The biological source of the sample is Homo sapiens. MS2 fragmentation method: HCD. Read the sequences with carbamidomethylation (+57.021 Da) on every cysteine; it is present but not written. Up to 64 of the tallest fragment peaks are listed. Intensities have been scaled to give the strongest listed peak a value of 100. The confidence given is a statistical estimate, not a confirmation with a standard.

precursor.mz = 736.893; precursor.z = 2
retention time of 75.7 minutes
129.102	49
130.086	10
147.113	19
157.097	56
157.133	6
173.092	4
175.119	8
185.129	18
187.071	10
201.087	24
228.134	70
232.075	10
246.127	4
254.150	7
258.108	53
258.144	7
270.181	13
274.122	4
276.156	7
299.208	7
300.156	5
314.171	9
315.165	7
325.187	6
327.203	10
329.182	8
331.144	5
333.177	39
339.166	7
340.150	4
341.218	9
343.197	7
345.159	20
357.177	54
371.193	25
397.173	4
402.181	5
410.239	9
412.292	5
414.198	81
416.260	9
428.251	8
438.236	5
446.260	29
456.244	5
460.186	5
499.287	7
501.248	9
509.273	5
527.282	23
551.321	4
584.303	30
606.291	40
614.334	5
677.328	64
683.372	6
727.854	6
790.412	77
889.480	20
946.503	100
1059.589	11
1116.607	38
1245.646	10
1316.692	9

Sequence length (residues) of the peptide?
Peptide length = 14 residues.

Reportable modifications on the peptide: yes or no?
Reportable modification: yes; carbamylation on the N-terminus.

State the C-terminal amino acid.
Lysine (K)

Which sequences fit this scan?
[Carbamyl]-LAEGLGVIACIGEK
Chance of being right: 0.99

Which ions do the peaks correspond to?
- 129.102: a1
- 130.086: y1-NH3
- 147.113: y1
- 157.097: b1
- 157.133: internal IA-CO
- 173.092: internal AE-CO
- 185.129: internal IA
- 187.071: internal EG
- 201.087: internal AE
- 228.134: b2
- 232.075: internal AC
- 246.127: internal CI-CO
- 258.108: internal AEG
- 258.144: y2-H2O
- 270.181: internal LGV
- 274.122: internal CI
- 276.156: y2
- 300.156: internal EGL
- 315.165: y3-H2O
- 327.203: internal GLGV
- 329.182: a3
- 331.144: internal CIG
- 333.177: y3
- 339.166: b3-H2O
- 341.218: internal GVIA
- 345.159: internal IAC
- 357.177: b3
- 371.193: internal AEGL
- 402.181: internal ACIG
- 414.198: b4
- 428.251: y4-H2O
- 446.260: y4
- 460.186: internal CIGE
- 499.287: a5
- 509.273: b5-H2O
- 527.282: b5
- 584.303: b6
- 606.291: y5
- 677.328: y6
- 683.372: b7
- 790.412: y7
- 889.480: y8
- 946.503: y9
- 1059.589: y10
- 1116.607: y11
- 1245.646: y12
- 1316.692: y13

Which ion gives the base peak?
mz=946.503; ion=y9; description=the last 9 residues (GVIACIGEK), charge 1+